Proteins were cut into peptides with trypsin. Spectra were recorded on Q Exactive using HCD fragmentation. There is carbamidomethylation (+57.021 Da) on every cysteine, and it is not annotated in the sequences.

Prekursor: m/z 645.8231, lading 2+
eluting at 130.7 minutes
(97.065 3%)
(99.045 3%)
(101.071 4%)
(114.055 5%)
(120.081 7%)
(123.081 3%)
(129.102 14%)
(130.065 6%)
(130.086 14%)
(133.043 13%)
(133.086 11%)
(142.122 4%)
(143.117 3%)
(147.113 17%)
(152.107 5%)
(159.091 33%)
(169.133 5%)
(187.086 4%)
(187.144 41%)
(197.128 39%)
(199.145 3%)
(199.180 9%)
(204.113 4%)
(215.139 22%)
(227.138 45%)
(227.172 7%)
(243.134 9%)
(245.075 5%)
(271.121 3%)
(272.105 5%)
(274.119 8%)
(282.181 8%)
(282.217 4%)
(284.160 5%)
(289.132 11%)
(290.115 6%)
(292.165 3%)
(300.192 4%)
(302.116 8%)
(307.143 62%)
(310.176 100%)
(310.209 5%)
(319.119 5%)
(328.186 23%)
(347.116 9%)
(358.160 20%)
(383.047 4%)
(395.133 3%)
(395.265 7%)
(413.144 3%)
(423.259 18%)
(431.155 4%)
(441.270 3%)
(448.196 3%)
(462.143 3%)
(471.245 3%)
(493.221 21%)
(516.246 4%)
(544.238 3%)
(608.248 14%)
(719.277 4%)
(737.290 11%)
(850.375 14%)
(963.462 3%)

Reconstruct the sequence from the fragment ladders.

Precursor m/z 645.8231 at 2+ works out to 1289.632 Da neutral mass.

Reading from the C-terminal end, the y series starts at water plus a proton (19.018):
y1 147.113: +128.095 = K
y2 307.143: +160.030 = C(+57.02)
y3 493.221: +186.078 = W
y4 608.248: +115.027 = D
y5 737.290: +129.042 = E
y6 850.375: +113.085 = L/I
y7 963.462: +113.087 = L/I
Difference between MH+ and the last y ion: 327.18 = unidentified residues

b ladder, read from the N-terminal end, beginning with a proton (1.007):
b1 114.055: +113.048 = A with the terminal +42.01
b2 227.138: +113.083 = L/I
b3 328.186: +101.048 = T
b4 441.270: +113.084 = L/I

(+42.01)-ALTLLEDWCK, calculated mass 1289.633 Da, is the peptide that was matched. Caveat: nothing in these steps tells L from I.

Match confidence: very high, 99%
Marked peaks:
- 310.176: b3-H2O+
- 307.143: y2+
- 227.138: b2+
- 187.144: internal LT-CO
- 197.128: internal LT-H2O
- 159.091: immonium W
- 328.186: b3+
- 215.139: internal LT
- 493.221: y3+
- 358.160: internal LED
- 423.259: b4-H2O+
- 147.113: y1+
- 129.102: y1-H2O+
- 608.248: y4+
- 130.086: y1-NH3+
- 850.375: y6+
- 133.043: immonium C(cam)
- 289.132: y2-H2O+
- 737.290: y5+
- 243.134: internal LE
- 347.116: internal WC
- 274.119: internal DW-CO
- 302.116: internal DW
- 290.115: y2-NH3+
- 245.075: internal ED
- 114.055: b1+
- 319.119: internal WC-CO
- 431.155: internal EDW
- 300.192: a3+
- 719.277: y5-H2O+
- 963.462: y7+
- 462.143: internal DWC
- 413.144: internal EDW-H2O
- 544.238: internal LEDW
- 471.245: internal LLED
- 199.145: a2+
- 441.270: b4+